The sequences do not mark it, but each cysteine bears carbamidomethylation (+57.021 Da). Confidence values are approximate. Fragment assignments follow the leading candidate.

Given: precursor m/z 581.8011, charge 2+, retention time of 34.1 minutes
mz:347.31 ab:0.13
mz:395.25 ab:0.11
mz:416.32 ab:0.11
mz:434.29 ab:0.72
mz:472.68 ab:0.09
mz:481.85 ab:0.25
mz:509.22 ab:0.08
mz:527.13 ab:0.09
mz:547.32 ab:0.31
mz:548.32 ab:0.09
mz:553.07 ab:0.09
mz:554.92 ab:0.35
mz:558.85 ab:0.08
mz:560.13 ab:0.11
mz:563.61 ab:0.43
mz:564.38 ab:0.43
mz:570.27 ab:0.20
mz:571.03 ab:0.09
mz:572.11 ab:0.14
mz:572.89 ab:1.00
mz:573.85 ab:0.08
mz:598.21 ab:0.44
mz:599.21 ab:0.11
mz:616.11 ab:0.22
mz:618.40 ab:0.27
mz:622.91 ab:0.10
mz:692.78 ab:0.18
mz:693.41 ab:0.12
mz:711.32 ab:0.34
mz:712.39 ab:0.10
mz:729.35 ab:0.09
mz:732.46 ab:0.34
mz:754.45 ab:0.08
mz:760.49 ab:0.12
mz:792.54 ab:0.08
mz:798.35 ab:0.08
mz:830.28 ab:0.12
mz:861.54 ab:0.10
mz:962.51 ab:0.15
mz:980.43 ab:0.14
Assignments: 572.89 -> prec-H2O^2+; 434.29 -> y4; 598.21 -> b6-H2O; 732.46 -> y7; 711.32 -> b7-H2O; 547.32 -> y5; 618.40 -> y6; 481.85 -> y9^2+; 962.51 -> y9; 347.31 -> y3; 861.54 -> y8; 712.39 -> b7-H2O 13C; 548.32 -> y5 13C; 729.35 -> b7; 527.13 -> b5-H2O; 798.35 -> b8-H2O
Call: EATENAISTVK, 0.99
PTMs: none; Calculated mass: 1161.5877 Da; Share of listed intensity explained: 55%; Measured neutral mass: 1161.588 Da; Order not shown by the fragments: E1-A2, T9-K11

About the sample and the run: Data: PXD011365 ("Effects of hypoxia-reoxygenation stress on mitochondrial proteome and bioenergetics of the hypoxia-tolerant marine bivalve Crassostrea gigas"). The sample analysed here came from Magallana gigas. Digestion was done with trypsin. The fragmentation method was CID. MS2 resolution: low (0.5 m/z tolerance).